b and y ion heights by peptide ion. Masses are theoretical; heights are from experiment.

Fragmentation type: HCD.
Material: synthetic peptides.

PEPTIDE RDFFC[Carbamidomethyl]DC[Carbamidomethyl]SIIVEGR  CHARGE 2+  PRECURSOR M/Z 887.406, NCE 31
1617.704	16 y13
1599.693	11 b13
1542.672	37 b12
1502.677	20 y12
1413.629	13 b11
1355.608	6 y11
1314.561	17 b10
1208.540	9 y10
1201.476	23 b9
1088.392	11 b8
1048.509	9 y9
1001.360	5 b7
933.482	100 y8
841.330	99 b6
773.452	6 y7
726.303	5 b5
686.420	5 y6
657.784	7 b10(2+)
601.242	4 b9(2+)
573.336	8 y5
566.272	5 b4
544.700	3 b8(2+)
460.251	11 y4
419.204	4 b3
361.183	10 y3
272.135	32 b2
232.140	98 y2
175.119	28 y1

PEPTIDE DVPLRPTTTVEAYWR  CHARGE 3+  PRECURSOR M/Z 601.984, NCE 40
1223.605	24 y10
1126.553	2 y9
1025.505	3 y8
981.536	3 b9
924.457	7 y7
880.489	1 b8
823.410	14 y6
795.425	100 y13(2+)
746.899	9 y12(2+)
724.341	62 y5
690.357	6 y11(2+)
595.299	56 y4
581.341	1 b5
524.262	21 y3
361.198	20 y2
312.155	1 b3
262.634	3 y3(2+)
215.103	12 b2
175.119	57 y1

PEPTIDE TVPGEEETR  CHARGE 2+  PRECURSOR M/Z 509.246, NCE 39
817.369	68 y7
720.316	100 y6
663.294	19 y5
534.252	18 y4
409.188	41 y7(2+)
405.209	9 y3
276.167	27 y2
201.123	9 b2
175.119	10 y1

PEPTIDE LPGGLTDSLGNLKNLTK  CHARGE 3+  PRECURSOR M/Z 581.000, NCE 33
1303.722	8 y12
1202.674	10 y11
1087.647	14 y10
1025.526	6 b11
1000.615	10 y9
911.483	2 b10
887.531	52 y8
830.509	14 y7
814.454	42 y16(2+)
765.928	100 y15(2+)
741.378	14 b8
737.417	26 y14(2+)
716.466	14 y6
708.906	8 y13(2+)
690.878	6 b14(2+)
654.346	6 b7
652.364	40 y12(2+)
603.382	26 y5
601.841	12 y11(2+)
544.327	22 y10(2+)
500.811	6 y9(2+)
475.287	20 y4
444.269	14 y8(2+)
438.271	2 b5
415.758	6 y7(2+)
361.245	6 y3
358.737	4 y6(2+)
325.187	20 b4
248.160	22 y2
211.144	12 b2
147.113	22 y1

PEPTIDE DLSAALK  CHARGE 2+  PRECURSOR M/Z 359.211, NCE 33
602.387	2 y6
571.309	7 b6
489.303	89 y5
402.271	16 y4
331.234	20 y3
260.197	41 y2
229.118	20 b2
147.113	100 y1

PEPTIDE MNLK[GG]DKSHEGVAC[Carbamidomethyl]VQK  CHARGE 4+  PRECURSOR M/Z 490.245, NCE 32
1027.499	5 y9
890.440	35 y8
856.941	7 y14(2+)
800.399	62 y13(2+)
792.867	11 b13(2+)
761.397	67 y7
712.851	16 b12(2+)
704.376	22 y6
679.330	46 y12(2+)
677.333	18 b11(2+)
627.798	18 b10(2+)
621.817	15 y11(2+)
609.644	53 y15(3+)
605.308	100 y5
601.313	7 b4
571.630	62 y14(3+)
557.769	12 y10(2+)
534.766	10 b8(2+)
534.270	83 y4
533.935	13 y13(3+)
514.253	9 y9(2+)
418.868	4 b10(3+)
399.861	4 b9(3+)
374.240	33 y3
372.182	7 y10(3+)
359.175	7 b3
303.157	7 y5(2+)
275.171	30 y2
267.639	8 y4(2+)
246.091	46 b2
147.113	50 y1

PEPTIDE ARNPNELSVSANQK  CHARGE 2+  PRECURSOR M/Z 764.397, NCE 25
1381.682	32 b13
1300.649	20 y12
1253.623	54 b12
1186.606	23 y11
1139.580	61 b11
1068.543	31 b10
981.511	100 b9
975.511	6 y9
882.443	28 b8
846.468	31 y8
795.411	59 b7
733.384	47 y7
691.345	52 b13(2+)
682.327	48 b6
646.352	14 y6
627.315	11 b12(2+)
593.807	8 y11(2+)
547.283	70 y5
460.251	23 y4
389.214	38 y3
342.188	27 b3
275.171	28 y2
228.146	16 b2
147.113	24 y1

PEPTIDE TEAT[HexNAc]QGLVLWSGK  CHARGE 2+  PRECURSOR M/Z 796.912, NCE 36
987.562	15 y9
859.504	68 y8
802.482	18 y7
689.398	55 y6
590.330	100 y5
477.246	89 y4
302.135	37 b3
291.166	64 y3
231.098	87 b2
204.134	21 y2
147.113	6 y1

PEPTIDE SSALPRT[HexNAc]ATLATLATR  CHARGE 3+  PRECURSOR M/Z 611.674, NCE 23
829.975	14 y14(2+)
794.457	6 y13(2+)
737.915	31 y12(2+)
632.373	20 y6
611.338	100 y10(2+)
561.336	31 y5
460.288	14 y4
359.193	13 b4
347.204	20 y3
316.690	4 y6(2+)
281.171	6 y5(2+)
246.108	22 b3
175.071	12 b2

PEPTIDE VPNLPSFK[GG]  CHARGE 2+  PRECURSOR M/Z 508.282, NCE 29
916.489	21 y7
819.436	12 y6
755.409	21 b7
705.393	20 y5
608.340	12 b6
592.309	100 y4
521.308	3 b5
495.256	12 y3
458.748	61 y7(2+)
424.255	41 b4
408.224	35 y2
311.171	25 b3
261.156	91 y1
197.128	20 b2

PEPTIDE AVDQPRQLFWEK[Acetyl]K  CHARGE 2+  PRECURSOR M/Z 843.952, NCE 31
1540.791	19 b12
1516.791	7 y11
1370.685	80 b11
1273.705	18 y9
1241.643	35 b10
1055.563	51 b9
1020.551	2 y7
908.495	20 b8
808.433	5 y12(2+)
795.411	6 b7
779.409	13 y5
770.899	2 b12(2+)
758.899	14 y11(2+)
701.385	38 y10(2+)
685.846	3 b11(2+)
667.352	7 b6
637.356	9 y9(2+)
632.340	23 y4
621.325	2 b10(2+)
528.285	2 b9(2+)
446.261	20 y3
317.218	100 y2
286.140	4 b3
171.113	11 b2
147.113	23 y1

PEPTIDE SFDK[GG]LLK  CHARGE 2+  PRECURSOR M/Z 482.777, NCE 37
877.514	8 y6
730.446	94 y5
705.357	4 b5
615.419	40 y4
592.273	5 b4
439.261	3 y6(2+)
373.281	57 y3
350.135	10 b3
260.197	66 y2
235.108	42 b2
147.113	100 y1

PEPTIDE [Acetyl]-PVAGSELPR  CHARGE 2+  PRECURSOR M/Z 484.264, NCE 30
828.457	28 y8
729.389	100 y7
658.352	97 y6
601.330	17 y5
514.298	9 y4
385.256	12 y3
367.198	10 b4
310.176	25 b3
272.172	13 y2
239.139	82 b2
175.119	16 y1